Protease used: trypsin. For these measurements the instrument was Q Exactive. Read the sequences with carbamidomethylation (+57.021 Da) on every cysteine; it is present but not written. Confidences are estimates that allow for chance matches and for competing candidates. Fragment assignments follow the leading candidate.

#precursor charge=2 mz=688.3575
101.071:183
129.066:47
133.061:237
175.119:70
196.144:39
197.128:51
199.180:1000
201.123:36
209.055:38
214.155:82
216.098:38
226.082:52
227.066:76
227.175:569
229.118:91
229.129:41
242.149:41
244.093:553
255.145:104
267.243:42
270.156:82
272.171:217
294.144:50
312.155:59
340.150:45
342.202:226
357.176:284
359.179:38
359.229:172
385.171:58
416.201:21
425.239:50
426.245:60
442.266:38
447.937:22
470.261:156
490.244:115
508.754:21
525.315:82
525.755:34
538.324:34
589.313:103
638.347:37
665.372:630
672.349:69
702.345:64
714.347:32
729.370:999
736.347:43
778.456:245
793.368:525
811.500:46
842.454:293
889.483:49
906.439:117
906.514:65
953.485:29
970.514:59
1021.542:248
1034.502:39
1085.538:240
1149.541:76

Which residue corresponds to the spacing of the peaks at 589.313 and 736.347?
The interval measures 147.034 and matches methionine (M) with oxidation, residue mass 147.035.

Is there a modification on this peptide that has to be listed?
Yes. The peptide carries the following: oxidation on M7 and oxidation on M9.

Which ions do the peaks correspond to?
175.119	y1+ +R
272.171	y2+ +P
490.244	y4+ +M(+15.99)A
589.313	y5+ +V
736.347	y6+ +M(+15.99)
793.368	y7+ +G
1034.502	y9+ +QI
1149.541	y10+ +D
227.175	b2+ +LL
342.202	b3+ +D
470.261	b4+ +Q
255.145	y2-NH3+
426.245	y4-CH4SO+
525.315	y5-CH4SO+
672.349	y6-CH4SO+
729.370	y7-CH4SO+
842.454	y8-CH4SO+
970.514	y9-CH4SO+
1085.538	y10-CH4SO+
199.180	a2+
442.266	a4+
357.176	internal-LDQ
101.071	Q immonium

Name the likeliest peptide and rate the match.
1. LLDQIGM(+15.99)VM(+15.99)APR | almost certain